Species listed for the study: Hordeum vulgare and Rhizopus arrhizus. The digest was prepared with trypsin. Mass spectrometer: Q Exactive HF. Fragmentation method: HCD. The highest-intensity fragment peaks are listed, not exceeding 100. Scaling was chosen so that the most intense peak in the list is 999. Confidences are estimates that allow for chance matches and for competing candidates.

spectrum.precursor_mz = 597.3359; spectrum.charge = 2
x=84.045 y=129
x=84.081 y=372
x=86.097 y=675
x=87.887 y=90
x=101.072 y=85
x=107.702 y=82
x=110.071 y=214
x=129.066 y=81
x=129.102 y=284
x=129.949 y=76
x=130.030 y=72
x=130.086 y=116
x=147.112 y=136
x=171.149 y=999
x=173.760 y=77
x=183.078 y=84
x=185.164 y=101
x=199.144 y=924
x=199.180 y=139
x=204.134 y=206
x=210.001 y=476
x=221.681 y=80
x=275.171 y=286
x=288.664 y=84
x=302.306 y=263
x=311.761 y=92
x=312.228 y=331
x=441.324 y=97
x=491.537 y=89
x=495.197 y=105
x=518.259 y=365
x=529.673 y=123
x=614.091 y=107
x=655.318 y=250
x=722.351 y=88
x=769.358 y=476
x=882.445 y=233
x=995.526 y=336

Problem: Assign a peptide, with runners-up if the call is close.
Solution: VVLINHGADAGK
How sure: 0.99

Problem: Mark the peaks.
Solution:
171.149 → a2
199.144 → b2
86.097 → immonium L/I
769.358 → y8
84.081 → immonium K-NH3
518.259 → y6
995.526 → y10
312.228 → b3
275.171 → y3
129.102 → y1-H2O
655.318 → y7
882.445 → y9
110.071 → immonium H
204.134 → y2
147.112 → y1
130.086 → y1-NH3
101.072 → int(GA-CO)
129.066 → int(GA)